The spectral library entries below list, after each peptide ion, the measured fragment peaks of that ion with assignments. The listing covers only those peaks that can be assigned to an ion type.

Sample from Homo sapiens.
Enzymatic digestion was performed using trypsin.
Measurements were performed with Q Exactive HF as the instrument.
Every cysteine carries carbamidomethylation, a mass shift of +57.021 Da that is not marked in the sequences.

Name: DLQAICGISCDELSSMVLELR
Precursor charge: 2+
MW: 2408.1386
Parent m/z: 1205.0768
M/Z	Intensity	Ion
133.043	48	imm(C(cam))
175.119	214	y1
200.104	74	internal QA
201.125	164	a2
229.118	157	b2
242.151	54	internal LQ
288.202	219	y2
313.188	63	internal LQA
331.145	112	internal ICG
357.178	582	b3
410.209	47	b4-H2O
417.244	107	y3
428.214	864	b4
513.312	44	y4-NH3
530.330	167	y4
541.306	162	b5
629.403	86	y5
701.342	62	b6
758.352	141	b7
760.437	89	y6
847.469	95	y7
871.442	57	b8
934.503	243	y8
1047.592	118	y9
1082.026	75	y19-H2O(2+)
1158.617	45	y10-H2O
1176.633	172	y10
1291.662	159	y11
1434.687	56	y12-NH3
1451.707	253	y12
1538.722	1000	y13
1651.786	86	y14
1708.824	404	y15
1868.859	421	y16
1981.924	92	y17
$$$$
Conf.: 0.99